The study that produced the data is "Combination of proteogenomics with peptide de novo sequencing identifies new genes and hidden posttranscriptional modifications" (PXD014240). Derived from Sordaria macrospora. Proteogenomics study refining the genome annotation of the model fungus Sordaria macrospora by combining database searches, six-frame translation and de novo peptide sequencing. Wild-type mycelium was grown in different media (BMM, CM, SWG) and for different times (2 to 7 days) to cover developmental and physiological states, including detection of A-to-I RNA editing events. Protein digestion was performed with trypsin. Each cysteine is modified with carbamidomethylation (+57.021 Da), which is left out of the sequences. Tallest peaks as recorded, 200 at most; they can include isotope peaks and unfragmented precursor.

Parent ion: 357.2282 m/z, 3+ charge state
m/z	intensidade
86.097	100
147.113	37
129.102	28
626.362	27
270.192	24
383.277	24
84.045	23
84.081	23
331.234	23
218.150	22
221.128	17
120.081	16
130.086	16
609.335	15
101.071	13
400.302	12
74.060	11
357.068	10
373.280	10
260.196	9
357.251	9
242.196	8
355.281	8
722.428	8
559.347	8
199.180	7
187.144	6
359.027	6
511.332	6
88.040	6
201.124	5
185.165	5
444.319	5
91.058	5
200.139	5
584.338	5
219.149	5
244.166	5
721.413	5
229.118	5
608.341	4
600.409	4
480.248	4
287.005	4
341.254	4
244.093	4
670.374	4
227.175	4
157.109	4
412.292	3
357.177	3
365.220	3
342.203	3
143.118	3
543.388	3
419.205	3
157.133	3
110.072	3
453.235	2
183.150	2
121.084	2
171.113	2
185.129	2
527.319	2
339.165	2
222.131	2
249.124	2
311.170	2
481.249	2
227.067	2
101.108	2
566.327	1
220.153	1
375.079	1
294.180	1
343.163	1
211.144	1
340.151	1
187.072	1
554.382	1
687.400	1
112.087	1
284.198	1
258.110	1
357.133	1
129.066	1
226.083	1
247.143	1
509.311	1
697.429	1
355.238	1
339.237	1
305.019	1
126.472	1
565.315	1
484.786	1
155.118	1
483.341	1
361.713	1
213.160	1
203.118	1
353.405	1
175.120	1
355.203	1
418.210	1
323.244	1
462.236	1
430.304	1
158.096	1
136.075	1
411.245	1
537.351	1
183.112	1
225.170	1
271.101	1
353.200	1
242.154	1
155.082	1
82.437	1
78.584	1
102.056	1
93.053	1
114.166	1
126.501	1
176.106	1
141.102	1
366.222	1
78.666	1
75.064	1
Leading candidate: RLLQDILAK 0.99
Mods: none; Precursor error: -2.6 ppm; Intensity explained: 66%; Taxon: Sordaria macrospora; Precursor neutral mass: 1068.663 Da; Residues whose order the peaks leave open: R1-L2
Peak assignments: y1++ = 74.060, imm Q-NH3 = 84.045, imm K-NH3 = 84.081, imm L/I = 86.097, imm D = 88.040, imm Q = 101.071, imm K = 101.108, imm R-NH3 = 112.087, y1-H2O = 129.102, y1-NH3 = 130.086, y1 = 147.113, int(LA-CO) = 157.133, int(LA) = 185.129, int(LL-CO) = 199.180, y2-H2O = 200.139, y2-NH3 = 201.124, y2 = 218.150, int(LL) = 227.175, int(DI) = 229.118, a2 = 242.196, int(QD) = 244.093, b2 = 270.192, y3 = 331.234, int(DIL) = 342.203, a3 = 355.281, int(LQD) = 357.177, b6-NH3++ = 361.713, b3 = 383.277, y4 = 444.319, a4 = 483.341, b4 = 511.332, y5 = 559.347, b5-NH3 = 609.335, b5 = 626.362, y6-NH3 = 670.374, y6 = 687.400
Apparently also in the isolation window: KLVADGLIIK/3 at m/z 357.24, with y2 = 260.196, b3 = 341.254, y3 = 373.280, b4 = 412.292, b5 = 527.319, y5 = 543.388, b6 = 584.338